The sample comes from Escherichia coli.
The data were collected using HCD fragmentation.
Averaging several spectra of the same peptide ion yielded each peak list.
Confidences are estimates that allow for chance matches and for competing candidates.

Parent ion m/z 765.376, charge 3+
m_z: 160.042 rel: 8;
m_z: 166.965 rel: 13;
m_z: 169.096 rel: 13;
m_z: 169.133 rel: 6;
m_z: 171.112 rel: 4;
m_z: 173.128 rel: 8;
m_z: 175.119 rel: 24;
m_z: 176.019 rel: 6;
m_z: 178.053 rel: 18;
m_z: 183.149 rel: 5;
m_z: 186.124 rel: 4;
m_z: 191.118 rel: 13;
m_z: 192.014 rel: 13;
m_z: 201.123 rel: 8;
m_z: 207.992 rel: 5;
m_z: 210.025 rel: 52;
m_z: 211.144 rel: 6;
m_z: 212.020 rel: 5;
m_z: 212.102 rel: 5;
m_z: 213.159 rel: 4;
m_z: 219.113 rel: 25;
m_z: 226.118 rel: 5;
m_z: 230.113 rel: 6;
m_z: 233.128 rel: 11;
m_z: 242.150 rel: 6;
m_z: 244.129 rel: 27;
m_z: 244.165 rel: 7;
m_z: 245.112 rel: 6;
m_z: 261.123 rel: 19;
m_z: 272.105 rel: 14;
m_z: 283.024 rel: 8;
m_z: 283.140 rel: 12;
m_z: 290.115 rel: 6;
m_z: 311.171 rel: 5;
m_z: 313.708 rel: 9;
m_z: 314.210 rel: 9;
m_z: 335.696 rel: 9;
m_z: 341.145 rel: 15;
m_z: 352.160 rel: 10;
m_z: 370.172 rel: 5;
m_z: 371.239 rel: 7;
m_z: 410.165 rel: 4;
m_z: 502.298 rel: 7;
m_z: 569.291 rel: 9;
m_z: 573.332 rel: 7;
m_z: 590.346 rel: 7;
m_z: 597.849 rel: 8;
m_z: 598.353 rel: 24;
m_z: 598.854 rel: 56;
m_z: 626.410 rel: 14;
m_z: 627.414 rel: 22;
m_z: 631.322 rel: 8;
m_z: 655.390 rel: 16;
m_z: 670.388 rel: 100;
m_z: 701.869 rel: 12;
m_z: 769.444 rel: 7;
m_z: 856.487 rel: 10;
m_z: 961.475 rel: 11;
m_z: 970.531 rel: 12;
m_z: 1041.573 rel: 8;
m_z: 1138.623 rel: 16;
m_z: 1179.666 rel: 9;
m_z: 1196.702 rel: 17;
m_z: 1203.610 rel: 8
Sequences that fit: {"ASMYPDQSLYPANSVPAVVER": "confident, 99%"}
Elemental formula: C101H156N26O33S | Theoretical neutral mass: 2293.1049 Da | Bonds covered: 10 of 20 | From protein: Isocitrate lyase (aceA, P0A9G6) | Order taken from the database: A1-M3, Y4-Y10, V18-E20
Assignments: 175.119 y1; 272.105 b3-H2O; 283.140 int PAN; 290.115 b3; 335.696 y6^2+; 341.145 int PDQ; 370.172 int PANS; 502.298 y4; 573.332 y5; 670.388 y6; 769.444 y7; 856.487 y8; 970.531 y9; 1041.573 y10; 1138.623 y11